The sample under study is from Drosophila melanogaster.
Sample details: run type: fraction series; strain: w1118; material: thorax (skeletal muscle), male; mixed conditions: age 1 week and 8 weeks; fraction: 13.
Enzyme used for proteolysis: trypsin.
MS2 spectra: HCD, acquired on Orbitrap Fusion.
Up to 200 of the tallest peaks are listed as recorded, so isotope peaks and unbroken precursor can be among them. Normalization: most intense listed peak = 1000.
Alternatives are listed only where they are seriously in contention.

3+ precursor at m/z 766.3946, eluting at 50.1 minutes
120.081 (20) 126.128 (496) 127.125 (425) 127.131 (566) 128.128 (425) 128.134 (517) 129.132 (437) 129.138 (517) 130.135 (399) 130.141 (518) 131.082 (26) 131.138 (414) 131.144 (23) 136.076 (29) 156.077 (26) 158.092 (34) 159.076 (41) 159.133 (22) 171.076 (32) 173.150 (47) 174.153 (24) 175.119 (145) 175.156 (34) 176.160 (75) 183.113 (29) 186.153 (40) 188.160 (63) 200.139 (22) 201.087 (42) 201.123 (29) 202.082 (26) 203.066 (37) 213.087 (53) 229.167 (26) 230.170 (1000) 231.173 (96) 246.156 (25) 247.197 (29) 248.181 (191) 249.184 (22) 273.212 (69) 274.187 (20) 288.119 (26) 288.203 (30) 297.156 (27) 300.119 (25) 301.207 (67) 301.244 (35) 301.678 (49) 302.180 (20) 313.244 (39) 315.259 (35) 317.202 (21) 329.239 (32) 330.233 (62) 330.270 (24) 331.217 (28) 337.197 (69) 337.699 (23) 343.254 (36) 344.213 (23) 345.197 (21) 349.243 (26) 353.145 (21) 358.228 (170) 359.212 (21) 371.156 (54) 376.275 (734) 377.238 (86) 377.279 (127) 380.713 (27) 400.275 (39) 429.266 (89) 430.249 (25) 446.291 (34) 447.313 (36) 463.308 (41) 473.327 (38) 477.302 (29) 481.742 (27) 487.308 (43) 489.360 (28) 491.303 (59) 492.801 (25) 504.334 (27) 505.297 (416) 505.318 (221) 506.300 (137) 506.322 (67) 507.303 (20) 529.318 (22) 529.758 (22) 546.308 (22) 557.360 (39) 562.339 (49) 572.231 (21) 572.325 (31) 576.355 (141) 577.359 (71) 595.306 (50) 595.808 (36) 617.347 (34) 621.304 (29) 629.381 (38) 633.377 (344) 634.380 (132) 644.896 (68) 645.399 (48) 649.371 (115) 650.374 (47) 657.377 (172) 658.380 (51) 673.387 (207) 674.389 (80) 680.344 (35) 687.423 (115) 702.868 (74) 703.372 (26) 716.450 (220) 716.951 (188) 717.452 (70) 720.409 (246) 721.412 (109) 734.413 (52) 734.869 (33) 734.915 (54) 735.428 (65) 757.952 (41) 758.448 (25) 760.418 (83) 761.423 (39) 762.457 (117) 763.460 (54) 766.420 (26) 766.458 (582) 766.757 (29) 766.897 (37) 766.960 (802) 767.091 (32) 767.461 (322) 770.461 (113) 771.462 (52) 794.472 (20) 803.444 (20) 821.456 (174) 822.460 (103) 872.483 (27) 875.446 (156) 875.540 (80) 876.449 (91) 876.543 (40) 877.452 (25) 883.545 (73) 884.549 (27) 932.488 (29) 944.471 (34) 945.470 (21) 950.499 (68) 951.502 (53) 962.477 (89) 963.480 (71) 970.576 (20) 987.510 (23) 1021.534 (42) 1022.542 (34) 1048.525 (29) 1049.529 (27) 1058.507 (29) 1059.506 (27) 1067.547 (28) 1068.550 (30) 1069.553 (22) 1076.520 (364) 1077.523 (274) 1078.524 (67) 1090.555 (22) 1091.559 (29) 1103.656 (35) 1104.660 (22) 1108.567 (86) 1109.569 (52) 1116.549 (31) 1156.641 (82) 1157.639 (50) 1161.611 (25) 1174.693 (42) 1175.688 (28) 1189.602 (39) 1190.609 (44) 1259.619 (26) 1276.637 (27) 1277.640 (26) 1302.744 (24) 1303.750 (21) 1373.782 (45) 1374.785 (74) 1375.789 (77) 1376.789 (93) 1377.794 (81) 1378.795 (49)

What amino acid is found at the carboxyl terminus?
It is lysine (K).

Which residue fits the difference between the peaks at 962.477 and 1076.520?
Delta = 114.043; match: asparagine (N) (residue mass 114.043).

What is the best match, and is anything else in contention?
[+229.1629]-FQPASDSNISAETSGAEK[+229.1629]
Assignment confidence: firm

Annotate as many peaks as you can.
cleaved tag at 230.170; y1 at 376.275; tag reporter at 127.131; tag reporter at 130.141; tag reporter at 128.134; tag reporter at 129.138; tag reporter at 126.128; tag reporter at 129.132; tag reporter at 128.128; tag reporter at 127.125; b2 at 505.297; tag reporter at 131.138; tag reporter at 130.135; b8 at 1076.520; y4 at 633.377; b8 isotope at 1077.523; y5 at 720.409; y2 at 505.318; b4 at 673.387; y6 at 821.456; b6 at 875.446; y3 at 576.355; b2 isotope at 506.300; y4 isotope at 634.380; y1 isotope at 377.279; y5 isotope at 721.412; y6 isotope at 822.460; cleaved tag isotope at 231.173; b6 isotope at 876.449; b7 at 962.477; b1 at 377.238; y9 at 1108.567; b5 at 760.418; b4 isotope at 674.389; y12-H2O++ at 702.868; y3 isotope at 577.359; b7 isotope at 963.480; y7 at 950.499; b8 2nd isotope at 1078.524; y2 isotope at 506.322; internal PASD at 371.156; y7 isotope at 951.502; y9 isotope at 1109.569; b9 isotope at 1190.609; y2-H2O at 487.308; internal AE at 201.087; y8 at 1021.534; internal AS at 159.076; b5 isotope at 761.423; b9 at 1189.602; internal SD at 203.066; y8 isotope at 1022.542; b7-H2O at 944.471; internal IS-H2O at 183.113; a2 at 477.302; y7-H2O at 932.488; internal IS at 201.123; b8-H2O at 1058.507; y9-H2O isotope at 1091.559; a8 at 1048.525; a8 isotope at 1049.529; b8-H2O isotope at 1059.506; internal QPA at 297.156; b10 at 1276.637; internal SAE at 288.119; a1 at 349.243; y12-H2O++ isotope at 703.372; internal SN at 202.082; b10-NH3 at 1259.619; b10 isotope at 1277.640; internal AS-CO at 131.082; b6 2nd isotope at 877.452; a9 at 1161.611; tag reporter at 131.144; y9-H2O at 1090.555; internal PASDSN at 572.231; b7-H2O isotope at 945.470; F immonium at 120.081; b2 2nd isotope at 507.303; y6-H2O at 803.444

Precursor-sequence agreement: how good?
The expected m/z is 766.3936, making the error +1.4 ppm.